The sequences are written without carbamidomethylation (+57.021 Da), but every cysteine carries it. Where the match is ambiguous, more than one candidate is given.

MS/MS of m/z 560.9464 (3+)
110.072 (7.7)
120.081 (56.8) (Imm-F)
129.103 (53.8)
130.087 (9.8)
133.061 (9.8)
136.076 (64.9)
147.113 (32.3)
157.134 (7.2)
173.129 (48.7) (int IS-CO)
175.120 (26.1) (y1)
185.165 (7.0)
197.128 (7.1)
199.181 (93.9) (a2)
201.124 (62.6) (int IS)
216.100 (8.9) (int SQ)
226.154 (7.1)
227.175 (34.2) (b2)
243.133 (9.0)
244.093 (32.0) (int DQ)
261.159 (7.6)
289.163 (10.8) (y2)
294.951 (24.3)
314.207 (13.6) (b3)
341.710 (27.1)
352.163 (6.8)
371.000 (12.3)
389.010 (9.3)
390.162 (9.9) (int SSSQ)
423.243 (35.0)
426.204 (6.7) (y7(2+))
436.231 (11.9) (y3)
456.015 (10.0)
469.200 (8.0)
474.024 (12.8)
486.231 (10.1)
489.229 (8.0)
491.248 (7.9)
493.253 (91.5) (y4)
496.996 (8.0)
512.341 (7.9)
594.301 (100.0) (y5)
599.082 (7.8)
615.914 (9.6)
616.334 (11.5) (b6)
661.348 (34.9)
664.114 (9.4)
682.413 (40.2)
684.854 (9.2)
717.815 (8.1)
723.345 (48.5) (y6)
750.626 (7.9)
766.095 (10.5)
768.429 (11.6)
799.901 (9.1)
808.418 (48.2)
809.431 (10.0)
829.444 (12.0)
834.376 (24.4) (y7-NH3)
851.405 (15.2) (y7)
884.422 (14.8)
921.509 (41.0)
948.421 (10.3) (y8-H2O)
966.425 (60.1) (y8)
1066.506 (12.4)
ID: LISSSQVDQETGFNR
How sure: 0.99
Calculated mass: 1679.8115 Da
Mass error: +3.5 ppm
Intensity explained: 52%
Protein's organism: Homo sapiens

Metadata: Origin (species): Homo sapiens. Digestion protease: trypsin. Ions fragmented via HCD.